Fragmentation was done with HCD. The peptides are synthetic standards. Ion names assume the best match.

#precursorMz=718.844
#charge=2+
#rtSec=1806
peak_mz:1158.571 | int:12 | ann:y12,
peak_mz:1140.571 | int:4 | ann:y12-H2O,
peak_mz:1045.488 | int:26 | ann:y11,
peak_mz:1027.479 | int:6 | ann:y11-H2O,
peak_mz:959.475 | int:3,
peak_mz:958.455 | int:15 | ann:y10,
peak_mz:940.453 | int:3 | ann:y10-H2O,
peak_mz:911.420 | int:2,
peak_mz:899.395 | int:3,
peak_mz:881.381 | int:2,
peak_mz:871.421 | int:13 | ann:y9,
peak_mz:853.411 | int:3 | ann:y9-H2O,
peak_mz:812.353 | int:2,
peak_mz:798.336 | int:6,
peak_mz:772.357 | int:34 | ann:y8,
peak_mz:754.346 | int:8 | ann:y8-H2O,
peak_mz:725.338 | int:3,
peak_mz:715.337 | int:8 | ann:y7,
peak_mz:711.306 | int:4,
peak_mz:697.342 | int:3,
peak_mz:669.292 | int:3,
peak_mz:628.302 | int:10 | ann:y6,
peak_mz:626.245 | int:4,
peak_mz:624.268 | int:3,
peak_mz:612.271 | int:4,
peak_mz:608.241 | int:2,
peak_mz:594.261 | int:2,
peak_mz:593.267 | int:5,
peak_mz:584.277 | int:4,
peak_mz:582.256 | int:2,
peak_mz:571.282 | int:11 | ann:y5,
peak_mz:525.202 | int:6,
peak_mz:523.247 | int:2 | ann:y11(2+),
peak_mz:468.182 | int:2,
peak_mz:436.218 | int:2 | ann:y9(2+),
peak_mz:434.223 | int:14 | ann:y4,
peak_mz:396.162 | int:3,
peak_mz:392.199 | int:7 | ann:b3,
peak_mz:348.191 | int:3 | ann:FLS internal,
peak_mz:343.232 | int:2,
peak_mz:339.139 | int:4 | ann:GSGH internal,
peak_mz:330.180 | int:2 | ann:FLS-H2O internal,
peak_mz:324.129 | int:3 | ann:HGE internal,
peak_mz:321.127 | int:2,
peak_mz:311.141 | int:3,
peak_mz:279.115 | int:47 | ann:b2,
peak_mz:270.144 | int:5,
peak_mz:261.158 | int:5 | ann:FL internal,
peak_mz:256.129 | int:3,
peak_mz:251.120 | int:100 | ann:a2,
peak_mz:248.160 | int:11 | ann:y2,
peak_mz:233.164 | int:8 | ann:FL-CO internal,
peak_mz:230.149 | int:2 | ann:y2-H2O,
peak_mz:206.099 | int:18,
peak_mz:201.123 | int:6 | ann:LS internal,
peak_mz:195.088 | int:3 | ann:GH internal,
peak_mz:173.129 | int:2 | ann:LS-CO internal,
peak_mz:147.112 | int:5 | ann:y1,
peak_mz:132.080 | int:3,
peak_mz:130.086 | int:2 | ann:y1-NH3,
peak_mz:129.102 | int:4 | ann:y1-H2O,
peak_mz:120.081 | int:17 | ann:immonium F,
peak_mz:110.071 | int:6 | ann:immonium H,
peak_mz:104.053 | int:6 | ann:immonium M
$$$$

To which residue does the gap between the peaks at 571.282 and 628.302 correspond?
That is a gap of 57.020, so it matches glycine (G) (residue mass 57.021).

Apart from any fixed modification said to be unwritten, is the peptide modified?
No, none to report.

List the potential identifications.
{"MFLSSVGSGHGETK": "almost certain"}

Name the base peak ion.
Peak at m/z 251.120, assigned a2: the first 2 residues (MF), charge 1+, minus CO.

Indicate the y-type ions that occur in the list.
y1, y2, y4, y5, y6, y7, y8, y9, y10, y11 and y12.

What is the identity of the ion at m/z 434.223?
m/z 434.223 is assigned as y4, that is, the last 4 residues (GETK), charge 1+.

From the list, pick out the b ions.
b2 and b3.